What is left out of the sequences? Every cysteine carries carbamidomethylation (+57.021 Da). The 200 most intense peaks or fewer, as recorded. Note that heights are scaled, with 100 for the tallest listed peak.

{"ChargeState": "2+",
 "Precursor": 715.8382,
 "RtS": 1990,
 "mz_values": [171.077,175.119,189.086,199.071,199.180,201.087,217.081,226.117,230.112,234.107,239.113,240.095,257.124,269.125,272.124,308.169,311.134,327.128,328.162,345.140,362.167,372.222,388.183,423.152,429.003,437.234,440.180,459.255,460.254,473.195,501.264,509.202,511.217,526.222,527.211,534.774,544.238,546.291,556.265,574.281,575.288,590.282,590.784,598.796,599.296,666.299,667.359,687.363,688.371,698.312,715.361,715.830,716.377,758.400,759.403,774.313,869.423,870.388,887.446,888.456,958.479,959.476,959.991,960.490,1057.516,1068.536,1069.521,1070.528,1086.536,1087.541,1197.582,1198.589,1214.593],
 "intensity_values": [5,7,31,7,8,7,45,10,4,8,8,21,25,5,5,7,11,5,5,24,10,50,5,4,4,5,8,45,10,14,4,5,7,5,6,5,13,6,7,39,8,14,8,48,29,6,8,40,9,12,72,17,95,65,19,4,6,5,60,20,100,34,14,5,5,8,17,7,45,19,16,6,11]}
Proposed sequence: SEQQAEALDSPQK
Posterior probability: 0.99
Other contenders: n/a
Formula: C58H95N17O25; Monoisotopic mass: 1429.6685 Da; Precursor error: -4.6 ppm; Neutral mass: 1429.662 Da; Residues whose order the peaks leave open: S1-E2, P11-K13
Peak annotations:
m/z 189.086: a2
m/z 199.071: b2-H2O
m/z 201.087: internal-AE
m/z 217.081: b2
m/z 226.117: internal-PQ
m/z 257.124: internal-QQ
m/z 272.124: internal-AEA
m/z 327.128: b3-H2O
m/z 328.162: internal-QQA
m/z 345.140: b3
m/z 372.222: y3
m/z 459.255: y4
m/z 460.254: y4 M+1
m/z 473.195: b4
m/z 526.222: b5-H2O
m/z 527.211: b5-NH3
m/z 544.238: b5
m/z 556.265: y5-H2O
m/z 574.281: y5
m/z 575.288: y5 M+1
m/z 598.796: y11-H2O^2
m/z 599.296: y11-H2O^2 M+1
m/z 687.363: y6
m/z 688.371: y6 M+1
m/z 758.400: y7
m/z 759.403: y7 M+1
m/z 869.423: y8-H2O
m/z 887.446: y8
m/z 888.456: y8 M+1
m/z 958.479: y9
m/z 959.476: y9 M+1
m/z 1068.536: y10-H2O
m/z 1069.521: y10-NH3
m/z 1070.528: y10-NH3 M+1
m/z 1086.536: y10
m/z 1087.541: y10 M+1
m/z 1214.593: y11

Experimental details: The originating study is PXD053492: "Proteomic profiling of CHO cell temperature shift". Taxonomy: Cricetulus griseus. Experimental condition: strain: CHO-K1 (monoclonal antibody producing); material: cells; medium: SFM-II; treatment: temperature shift to 31 °C. Proteolytic enzyme: trypsin. Fragmentation by HCD; spectra measured on Orbitrap Eclipse.